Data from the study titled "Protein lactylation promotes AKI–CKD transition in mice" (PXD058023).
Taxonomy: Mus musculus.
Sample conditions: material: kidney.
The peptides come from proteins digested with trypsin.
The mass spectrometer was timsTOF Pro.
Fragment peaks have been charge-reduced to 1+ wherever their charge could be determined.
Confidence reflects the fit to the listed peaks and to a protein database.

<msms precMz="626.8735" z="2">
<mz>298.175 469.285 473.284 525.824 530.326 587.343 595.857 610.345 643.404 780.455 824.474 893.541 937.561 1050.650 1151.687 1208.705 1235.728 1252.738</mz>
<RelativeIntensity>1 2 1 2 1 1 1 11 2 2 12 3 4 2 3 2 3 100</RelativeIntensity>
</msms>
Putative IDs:
  TTLLK(+86.04)HIANR, probable, 90%
Elemental formula: C55H97N17O16; Calculated mass: 1251.7299 Da; Precursor error: +2.0 ppm; Backbone bonds with an ion: 7 of 9; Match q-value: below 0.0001; Source protein: ATP-binding cassette sub-family F member 1 (Abcf1, Q6P542); Taxon: Mus musculus
Explained peaks:
  298.175 b3-H2O
  469.285 y7++
  473.284 y4
  525.824 y8++
  610.345 y5
  643.404 b5
  780.455 b6
  824.474 y6
  893.541 b7
  937.561 y7
  1050.650 y8
  1151.687 y9
  1252.738 parent